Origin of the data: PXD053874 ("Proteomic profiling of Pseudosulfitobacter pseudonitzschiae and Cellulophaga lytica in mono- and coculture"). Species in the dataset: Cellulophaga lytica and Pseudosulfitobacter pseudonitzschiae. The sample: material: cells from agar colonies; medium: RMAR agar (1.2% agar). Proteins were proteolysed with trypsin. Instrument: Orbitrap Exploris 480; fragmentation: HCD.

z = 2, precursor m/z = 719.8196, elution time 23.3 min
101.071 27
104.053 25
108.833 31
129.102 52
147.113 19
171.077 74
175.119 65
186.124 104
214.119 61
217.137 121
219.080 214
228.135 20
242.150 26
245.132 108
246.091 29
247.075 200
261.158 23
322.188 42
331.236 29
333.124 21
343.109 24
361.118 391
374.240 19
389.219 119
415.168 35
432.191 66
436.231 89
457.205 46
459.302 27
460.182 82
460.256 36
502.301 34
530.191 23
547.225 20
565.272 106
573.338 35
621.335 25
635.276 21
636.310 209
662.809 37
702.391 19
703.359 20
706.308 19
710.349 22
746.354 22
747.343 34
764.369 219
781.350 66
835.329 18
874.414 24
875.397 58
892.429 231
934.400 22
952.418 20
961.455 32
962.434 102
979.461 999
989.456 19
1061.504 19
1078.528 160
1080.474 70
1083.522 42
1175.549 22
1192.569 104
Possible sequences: {"DMNVSQQAENFR": "90%"}
Chemical formula: C58H91N19O22S
Precursor error: -4.2 ppm
Explained intensity: 76%
Cleavages seen: 10 of 11
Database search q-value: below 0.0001
From protein: (P)ppGpp synthetase I, SpoT/RelA (Celly_0277, F0RH74)
Residues: 123-134
Taxon: Cellulophaga lytica
Order not shown by the fragments: D1-M2
Assignments:
- imm Q, 101.071
- imm M, 104.053
- y1+, 175.119
- internal NV-CO, 186.124
- internal NV, 214.119
- a2+, 219.080
- internal MN, 246.091
- b2+, 247.075
- y2+, 322.188
- a3+, 333.124
- b3-H2O+, 343.109
- b3+, 361.118
- a4+, 432.191
- y3+, 436.231
- internal QQAE, 457.205
- b4+, 460.182
- b5-NH3+, 530.191
- y4+, 565.272
- y5+, 636.310
- y6-H2O+, 746.354
- y6-NH3+, 747.343
- y6+, 764.369
- y7-H2O+, 874.414
- y7-NH3+, 875.397
- y7+, 892.429
- y8-H2O+, 961.455
- y8-NH3+, 962.434
- y8+, 979.461
- y9-NH3+, 1061.504
- y9+, 1078.528
- y10-NH3+, 1175.549
- y10+, 1192.569